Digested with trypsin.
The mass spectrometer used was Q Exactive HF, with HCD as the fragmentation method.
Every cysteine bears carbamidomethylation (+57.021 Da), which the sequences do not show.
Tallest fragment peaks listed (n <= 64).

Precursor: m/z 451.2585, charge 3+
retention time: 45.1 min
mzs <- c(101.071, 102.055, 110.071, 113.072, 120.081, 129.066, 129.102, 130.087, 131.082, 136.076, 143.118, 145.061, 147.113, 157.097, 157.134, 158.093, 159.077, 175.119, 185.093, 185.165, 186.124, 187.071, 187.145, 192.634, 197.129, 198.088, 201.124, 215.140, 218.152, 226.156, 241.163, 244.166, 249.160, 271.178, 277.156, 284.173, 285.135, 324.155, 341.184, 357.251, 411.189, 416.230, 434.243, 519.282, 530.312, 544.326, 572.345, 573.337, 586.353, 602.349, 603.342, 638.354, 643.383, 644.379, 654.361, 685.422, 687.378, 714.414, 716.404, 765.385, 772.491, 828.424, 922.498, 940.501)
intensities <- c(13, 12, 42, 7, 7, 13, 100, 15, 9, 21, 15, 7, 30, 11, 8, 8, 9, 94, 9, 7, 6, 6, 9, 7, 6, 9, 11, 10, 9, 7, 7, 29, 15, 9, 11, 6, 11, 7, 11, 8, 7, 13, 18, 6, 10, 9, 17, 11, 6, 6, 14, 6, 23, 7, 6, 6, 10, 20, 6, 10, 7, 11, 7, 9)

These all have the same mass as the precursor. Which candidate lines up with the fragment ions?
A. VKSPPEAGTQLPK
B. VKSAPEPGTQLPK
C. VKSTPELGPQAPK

A

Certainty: very high, 99%
Ions assigned: 147.113 y1 | 244.166 y2 | 357.251 y3 | 586.353 y5 | 643.383 y6 | 714.414 y7 | 940.501 y9 | 519.282 y10 2+ | 638.354 b6 | 603.342 b12 2+ | 129.102 y1-H2O | 130.087 y1-NH3 | 226.156 y2-H2O | 922.498 y9-H2O | 101.071 Q immonium | 102.055 E immonium